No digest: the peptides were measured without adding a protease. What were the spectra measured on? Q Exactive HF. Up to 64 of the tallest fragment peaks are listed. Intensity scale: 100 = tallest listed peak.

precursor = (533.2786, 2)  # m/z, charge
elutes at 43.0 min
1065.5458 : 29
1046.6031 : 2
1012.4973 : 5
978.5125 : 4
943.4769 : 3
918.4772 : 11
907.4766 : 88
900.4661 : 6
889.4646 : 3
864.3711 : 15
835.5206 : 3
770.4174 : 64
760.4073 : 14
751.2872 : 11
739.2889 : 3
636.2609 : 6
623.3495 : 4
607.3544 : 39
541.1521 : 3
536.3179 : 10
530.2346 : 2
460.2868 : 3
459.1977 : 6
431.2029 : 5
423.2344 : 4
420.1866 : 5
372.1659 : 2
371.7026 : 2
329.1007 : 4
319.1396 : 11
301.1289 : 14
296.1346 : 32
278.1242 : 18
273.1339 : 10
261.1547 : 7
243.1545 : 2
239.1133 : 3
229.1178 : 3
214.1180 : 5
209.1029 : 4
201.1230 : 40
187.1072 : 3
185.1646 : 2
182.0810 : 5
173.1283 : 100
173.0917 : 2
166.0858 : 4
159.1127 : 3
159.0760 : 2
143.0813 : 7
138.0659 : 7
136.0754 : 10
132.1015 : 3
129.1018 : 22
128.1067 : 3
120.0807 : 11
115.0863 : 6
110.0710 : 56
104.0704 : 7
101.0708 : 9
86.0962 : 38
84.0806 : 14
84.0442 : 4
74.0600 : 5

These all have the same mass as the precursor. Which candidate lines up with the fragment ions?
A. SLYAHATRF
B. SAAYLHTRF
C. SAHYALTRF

C
Matched b and y ions by option: 5 for A, 6 for B and 12 for C.

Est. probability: 0.99
Matched peaks: 166.09 y1; 423.23 y3; 536.32 y4; 607.35 y5; 770.42 y6; 907.48 y7; 978.51 y8; 159.08 b2; 296.13 b3; 459.20 b4; 530.23 b5; 900.47 b8; 889.46 y7-H2O; 278.12 b3-H2O; 431.20 a4; 1065.55 parent; 209.10 int. AH; 273.13 int. HY-CO; 301.13 int. HY; 372.17 int. AHY; 74.06 Imm-T; 86.10 Imm-L/I; 110.07 Imm-H; 120.08 Imm-F; 136.08 Imm-Y